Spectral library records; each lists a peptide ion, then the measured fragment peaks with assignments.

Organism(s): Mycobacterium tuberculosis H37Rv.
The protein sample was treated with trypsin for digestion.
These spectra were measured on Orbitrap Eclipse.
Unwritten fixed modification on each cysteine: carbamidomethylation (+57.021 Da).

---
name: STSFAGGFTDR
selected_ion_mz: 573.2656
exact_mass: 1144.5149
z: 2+
peak_mz: [120.081, 129.066, 171.076, 175.119, 183.150, 184.108, 195.076, 199.180, 207.113, 211.144, 212.103, 221.128, 258.109, 266.150, 291.134, 307.177, 308.161, 325.188, 330.192, 368.198, 388.193, 446.236, 503.259, 516.760, 547.282, 556.755, 560.280, 652.307, 675.308, 678.320, 723.344, 775.379, 804.364, 822.376, 870.411, 874.455, 875.456, 918.430, 935.460, 957.442]
RelativeIntensity: [9, 6, 5, 23, 12, 5, 8, 6, 7, 6, 11, 6, 24, 10, 10, 6, 21, 18, 11, 10, 7, 4, 5, 7, 7, 12, 54, 23, 48, 6, 21, 52, 6, 100, 10, 5, 10, 6, 30, 11]
annotation: ["Imm-F", null, "b2-H2O", "y1", null, null, null, null, null, null, null, null, "b3-H2O", null, null, null, null, null, null, null, null, null, null, null, null, null, null, "y6", null, null, "y7", null, null, null, "y8", null, null, null, null, "y9"]
Conf.: firm